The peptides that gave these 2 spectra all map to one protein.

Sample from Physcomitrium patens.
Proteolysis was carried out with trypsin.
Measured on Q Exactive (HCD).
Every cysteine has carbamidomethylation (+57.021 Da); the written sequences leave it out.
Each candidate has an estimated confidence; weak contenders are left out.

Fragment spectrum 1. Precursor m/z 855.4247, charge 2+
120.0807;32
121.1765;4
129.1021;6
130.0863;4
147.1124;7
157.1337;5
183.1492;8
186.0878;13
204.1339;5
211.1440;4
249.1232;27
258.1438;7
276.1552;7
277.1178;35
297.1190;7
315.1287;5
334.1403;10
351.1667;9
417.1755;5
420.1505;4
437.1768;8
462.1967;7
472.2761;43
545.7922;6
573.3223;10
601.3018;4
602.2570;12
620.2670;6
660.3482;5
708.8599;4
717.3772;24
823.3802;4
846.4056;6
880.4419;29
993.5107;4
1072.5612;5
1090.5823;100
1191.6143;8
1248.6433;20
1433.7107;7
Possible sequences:
1. FEGQGTPIYGSTPVEK (confident)
Explained peaks: imm F (120.0807) | y1-H2O (129.1021) | y1-NH3 (130.0863) | y1 (147.1124) | int(PI-CO) (183.1492) | int(GQ) (186.0878) | int(PI) (211.1440) | a2 (249.1232) | y2-H2O (258.1438) | y2 (276.1552) | b2 (277.1178) | int(EGQ-H2O) (297.1190) | int(EGQ) (315.1287) | b3 (334.1403) | b4 (462.1967) | y4 (472.2761) | y10 2+ (545.7922) | y5 (573.3223) | b6-H2O (602.2570) | b6 (620.2670) | y6 (660.3482) | y14-NH3 2+ (708.8599) | y7 (717.3772) | precursor-H2O 2+ (846.4056) | y8 (880.4419) | y10-H2O (1072.5612) | y10 (1090.5823) | y11 (1191.6143) | y12 (1248.6433) | y14 (1433.7107)

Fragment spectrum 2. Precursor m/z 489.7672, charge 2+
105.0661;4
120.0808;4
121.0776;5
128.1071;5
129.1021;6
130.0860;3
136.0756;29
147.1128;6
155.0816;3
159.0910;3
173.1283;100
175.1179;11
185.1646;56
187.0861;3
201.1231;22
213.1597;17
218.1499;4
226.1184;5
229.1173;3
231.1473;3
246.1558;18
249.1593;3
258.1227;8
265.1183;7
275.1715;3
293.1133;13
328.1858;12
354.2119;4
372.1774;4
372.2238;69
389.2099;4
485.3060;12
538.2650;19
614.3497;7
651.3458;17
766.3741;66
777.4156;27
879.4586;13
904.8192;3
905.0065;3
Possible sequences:
1. VLDIYEAR (confident)
Explained peaks: imm Y (136.0756) | y1 (175.1179) | a2 (185.1646) | int(LD-CO) (201.1231) | b2 (213.1597) | int(LD) (229.1173) | y2 (246.1558) | int(YE-CO) (265.1183) | int(YE) (293.1133) | b3 (328.1858) | y4 (538.2650) | y5 (651.3458) | y6 (766.3741) | y7 (879.4586)

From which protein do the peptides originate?
glutathione transferase (GSTF9, A9SIY1).

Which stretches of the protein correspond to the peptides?
FEGQGTPIYGSTPVEK (82-97), VLDIYEAR (142-149).

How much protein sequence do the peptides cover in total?
Coverage by residue: 24 of 212 (11%).